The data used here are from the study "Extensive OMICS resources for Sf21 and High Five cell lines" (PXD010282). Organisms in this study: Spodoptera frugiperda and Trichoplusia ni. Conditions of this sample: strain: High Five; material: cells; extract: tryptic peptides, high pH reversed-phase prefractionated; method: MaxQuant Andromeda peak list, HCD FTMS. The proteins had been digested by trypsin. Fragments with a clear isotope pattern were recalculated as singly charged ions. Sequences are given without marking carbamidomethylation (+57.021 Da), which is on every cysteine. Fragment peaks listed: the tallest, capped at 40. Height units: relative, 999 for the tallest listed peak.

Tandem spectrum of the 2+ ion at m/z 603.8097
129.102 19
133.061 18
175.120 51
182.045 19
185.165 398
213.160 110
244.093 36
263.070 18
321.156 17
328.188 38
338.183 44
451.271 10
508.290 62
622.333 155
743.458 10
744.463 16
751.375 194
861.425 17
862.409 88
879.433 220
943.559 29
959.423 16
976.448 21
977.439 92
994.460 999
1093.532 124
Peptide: LVDQENGLYR [99%]
Molecular formula: C52H83N15O18
Theoretical neutral mass: 1205.6041 Da
Mass error: +0.7 ppm
Intensity explained: 95%
Backbone bonds with an ion: 9 of 9
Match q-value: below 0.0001
Neutral mass: 1205.605 Da
Ion assignments: [(175.120, "y1"), (185.165, "a2"), (213.160, "b2"), (244.093, "int DQ"), (321.156, "y2-NH3"), (328.188, "b3"), (338.183, "y2"), (451.271, "y3"), (508.290, "y4"), (622.333, "y5"), (751.375, "y6"), (861.425, "y7-H2O"), (862.409, "y7-NH3"), (879.433, "y7"), (976.448, "y8-H2O"), (977.439, "y8-NH3"), (994.460, "y8"), (1093.532, "y9")]